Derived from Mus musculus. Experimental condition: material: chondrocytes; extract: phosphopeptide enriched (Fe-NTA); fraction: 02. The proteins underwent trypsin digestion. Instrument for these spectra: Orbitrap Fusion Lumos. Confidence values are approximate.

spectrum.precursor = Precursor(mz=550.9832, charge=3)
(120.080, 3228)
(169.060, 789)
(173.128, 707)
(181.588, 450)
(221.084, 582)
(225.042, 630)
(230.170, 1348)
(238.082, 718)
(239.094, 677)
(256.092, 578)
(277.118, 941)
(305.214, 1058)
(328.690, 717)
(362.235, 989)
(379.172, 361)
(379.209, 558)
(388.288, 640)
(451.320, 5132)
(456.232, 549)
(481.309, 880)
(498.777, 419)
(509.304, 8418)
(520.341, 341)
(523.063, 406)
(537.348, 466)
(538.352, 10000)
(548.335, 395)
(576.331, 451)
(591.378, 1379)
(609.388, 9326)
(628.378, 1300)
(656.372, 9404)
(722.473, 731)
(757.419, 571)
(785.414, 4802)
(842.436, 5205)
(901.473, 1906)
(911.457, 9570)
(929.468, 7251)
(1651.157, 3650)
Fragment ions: 451.320 y1+ +K[+304.2071]; 538.352 y2+ +S; 609.388 y3+ +A; 722.473 y4+ +I; 362.235 b1+ +[+304.2071]-G; 509.304 b2+ +F; 656.372 b3+ +F; 785.414 b4+ +E; 842.436 b5+ +G; 929.468 b6+ +S; 520.341 y2-H2O+; 591.378 y3-H2O+; 911.457 b6-H2O+; 481.309 a2+; 628.378 a3+; 757.419 a4+; 901.473 a6+; 277.118 int(FE); 120.080 imm F; 305.214 tag ion
Likeliest peptide: [+304.2071]-GFFEGSIASK[+304.2071] (0.99)
Precursor error: +0.2 ppm | Share of listed intensity explained: 85% | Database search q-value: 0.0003 | From protein: Coatomer subunit alpha (Copa, Q8CIE6) | Location: 816-825 | Organism: Mus musculus | Observed mass: 1649.928 Da